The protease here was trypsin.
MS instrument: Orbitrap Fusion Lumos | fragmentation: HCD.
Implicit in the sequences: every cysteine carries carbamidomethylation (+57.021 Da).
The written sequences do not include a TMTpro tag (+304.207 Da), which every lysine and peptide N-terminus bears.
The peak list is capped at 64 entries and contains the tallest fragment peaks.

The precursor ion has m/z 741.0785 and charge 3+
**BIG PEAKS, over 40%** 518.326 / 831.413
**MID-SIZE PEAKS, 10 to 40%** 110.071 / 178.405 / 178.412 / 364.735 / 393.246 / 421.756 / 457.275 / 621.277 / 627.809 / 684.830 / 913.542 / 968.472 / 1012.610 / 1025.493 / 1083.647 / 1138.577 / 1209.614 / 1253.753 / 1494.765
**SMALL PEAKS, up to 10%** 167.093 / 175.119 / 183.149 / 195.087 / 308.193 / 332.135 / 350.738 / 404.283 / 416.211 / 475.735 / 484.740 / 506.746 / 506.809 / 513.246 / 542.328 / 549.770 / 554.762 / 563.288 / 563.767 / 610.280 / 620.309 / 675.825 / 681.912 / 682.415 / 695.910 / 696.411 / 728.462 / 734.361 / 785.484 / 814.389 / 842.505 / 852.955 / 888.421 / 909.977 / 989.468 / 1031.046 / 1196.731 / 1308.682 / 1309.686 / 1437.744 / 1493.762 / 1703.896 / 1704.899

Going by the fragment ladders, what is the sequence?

Converting the precursor at m/z 741.0785 (3+) to neutral mass gives 2220.214 Da.

y ions, from the C-terminus, starting at water plus a proton (19.018):
y1 175.119: +156.101 = R
y 621.277: +446.158 = an open gap
y 734.361: +113.084 = L/I
y 831.413: +97.052 = P
y 968.472: +137.059 = H
y 1025.493: +57.021 = G
y 1138.577: +113.084 = L/I
y 1209.614: +71.037 = A
y 1308.682: +99.068 = V
y 1493.762: +185.080 = a gap that may be A + N, or G + Q (this step gives no order)
y 1703.896: +210.134 = a gap that may be L/I + P (this step gives no order)
Remaining mass between the last y ion and MH+: 517.32 = a gap that may be G + R, or N + V, after taking off the terminal +304.21 (this step gives no order)

With a proton (1.007) as the starting point, the b ladder from the N-terminus reads:
b1 404.283: +403.276 = V with the terminal +304.21
b2 518.326: +114.043 = N
b4 728.462: +210.136 = a gap that may be L/I + P (this step gives no order)
b5 785.484: +57.022 = G
b6 842.505: +57.021 = G
b7 913.542: +71.037 = A
b8 1012.610: +99.068 = V
b9 1083.647: +71.037 = A
b10 1196.731: +113.084 = L/I
b11 1253.753: +57.022 = G

These steps get as far as VN[gap 210.136]GGAVALGHPL[gap 446.158]R, leaving the gaps open. Leu and Ile weigh the same, so both are written L.

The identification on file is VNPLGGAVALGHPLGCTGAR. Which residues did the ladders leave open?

Gap 210.136 -> PL (210.137)
Gap 446.158 -> GC[Carbamidomethyl]TGA (446.158)
Total: 2220.212 Da calculated, 2220.214 Da from the precursor.

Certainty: 99%
Peaks accounted for: 831.413 y8, 518.326 b2, 110.071 H immonium, 1025.493 y10, 913.542 b7, 1209.614 y12, 1253.753 b11, 1138.577 y11, 968.472 y9, 1083.647 b9, 1494.765 y16 13C, 1012.610 b8, 621.277 y6, 404.283 b1, 728.462 b4, 842.505 b6, 734.361 y7, 167.093 internal-GH-CO, 1493.762 y16, 1196.731 b10, 484.740 y9^2, 416.211 y8^2, 1309.686 y13 13C, 785.484 b5, 814.389 y8-NH3, 195.087 internal-GH, 475.735 y9-H2O^2, 696.411 b12^2 13C, 1308.682 y13, 513.246 y10^2, 175.119 y1, 695.910 b12^2, 1703.896 y18